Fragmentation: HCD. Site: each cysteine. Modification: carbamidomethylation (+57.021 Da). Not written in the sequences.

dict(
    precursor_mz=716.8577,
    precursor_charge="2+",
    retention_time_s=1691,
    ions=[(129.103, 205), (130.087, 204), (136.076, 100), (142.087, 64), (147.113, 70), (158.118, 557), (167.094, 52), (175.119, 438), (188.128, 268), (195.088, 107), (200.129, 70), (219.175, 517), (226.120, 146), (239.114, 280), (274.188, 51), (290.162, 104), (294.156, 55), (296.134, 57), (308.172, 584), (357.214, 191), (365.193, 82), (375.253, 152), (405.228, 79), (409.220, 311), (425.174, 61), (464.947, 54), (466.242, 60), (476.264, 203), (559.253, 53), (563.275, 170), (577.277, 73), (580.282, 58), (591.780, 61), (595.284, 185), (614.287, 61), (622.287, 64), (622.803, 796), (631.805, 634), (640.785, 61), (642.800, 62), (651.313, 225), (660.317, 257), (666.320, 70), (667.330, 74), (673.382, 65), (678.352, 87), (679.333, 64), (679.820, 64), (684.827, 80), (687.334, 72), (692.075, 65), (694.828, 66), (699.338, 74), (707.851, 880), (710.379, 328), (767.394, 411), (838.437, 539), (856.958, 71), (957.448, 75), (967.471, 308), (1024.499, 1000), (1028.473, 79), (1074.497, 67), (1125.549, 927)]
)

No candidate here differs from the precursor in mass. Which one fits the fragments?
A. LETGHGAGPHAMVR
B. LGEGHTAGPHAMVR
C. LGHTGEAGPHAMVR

Pick C, LGHTGEAGPHAMVR.

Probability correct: 99%
Peaks accounted for:
m/z 175.119: y1 +R
m/z 274.188: y2 +V
m/z 405.228: y3 +M
m/z 476.264: y4 +A
m/z 710.379: y6 +PH
m/z 767.394: y7 +G
m/z 838.437: y8 +A
m/z 967.471: y9 +E
m/z 1024.499: y10 +G
m/z 1125.549: y11 +T
m/z 563.275: y11++
m/z 631.805: y12++ +H
m/z 660.317: y13++ +G
m/z 308.172: b3 +LGH
m/z 409.220: b4 +T
m/z 466.242: b5 +G
m/z 595.284: b6 +E
m/z 666.320: b7 +A
m/z 957.448: b10 +GPH
m/z 622.803: y12-H2O++
m/z 651.313: y13-H2O++
m/z 290.162: b3-H2O
m/z 577.277: b6-H2O
m/z 707.851: precursor-H2O++
m/z 167.094: int GH-CO
m/z 195.088: int GH
m/z 226.120: int AGP
m/z 239.114: int HT
m/z 296.134: int GHT